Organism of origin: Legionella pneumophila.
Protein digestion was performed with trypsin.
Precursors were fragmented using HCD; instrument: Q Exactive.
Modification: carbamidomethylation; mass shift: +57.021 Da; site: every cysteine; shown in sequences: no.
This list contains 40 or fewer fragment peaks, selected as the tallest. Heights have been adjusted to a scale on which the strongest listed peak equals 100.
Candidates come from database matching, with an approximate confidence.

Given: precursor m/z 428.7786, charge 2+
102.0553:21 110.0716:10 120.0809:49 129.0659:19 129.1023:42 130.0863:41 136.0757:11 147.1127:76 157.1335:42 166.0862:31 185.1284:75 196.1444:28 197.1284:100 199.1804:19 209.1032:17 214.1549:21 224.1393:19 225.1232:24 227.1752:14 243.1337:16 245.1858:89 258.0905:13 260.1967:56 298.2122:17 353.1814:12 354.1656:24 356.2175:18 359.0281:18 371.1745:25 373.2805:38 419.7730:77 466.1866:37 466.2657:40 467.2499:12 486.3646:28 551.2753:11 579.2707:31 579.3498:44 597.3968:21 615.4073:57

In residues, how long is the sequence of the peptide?
Residue count: 7.

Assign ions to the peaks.
147.1127 is y1 +K | 260.1967 is y2 +L | 373.2805 is y3 +L | 486.3646 is y4 +L | 615.4073 is y5 +E | 129.1023 is y1-H2O | 130.0863 is y1-NH3 | 597.3968 is y5-H2O | 224.1393 is b2-H2O | 225.1232 is b2-NH3 | 353.1814 is b3-H2O | 354.1656 is b3-NH3 | 466.2657 is b4-H2O | 467.2499 is b4-NH3 | 579.3498 is b5-H2O | 214.1549 is a2 | 419.7730 is precursor-H2O²⁺ | 199.1804 is internal LL-CO | 227.1752 is internal LL | 243.1337 is internal IE | 356.2175 is internal IEL | 102.0553 is imm E

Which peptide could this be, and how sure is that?
QIELLLK
P(correct): 99%

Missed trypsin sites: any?
No site was missed.

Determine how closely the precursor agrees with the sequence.
The calculated m/z is 428.7788, so the error is -0.4 ppm.

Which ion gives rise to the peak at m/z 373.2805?
m/z 373.2805 is assigned as y3, that is, the last 3 residues (LLK), charge 1+.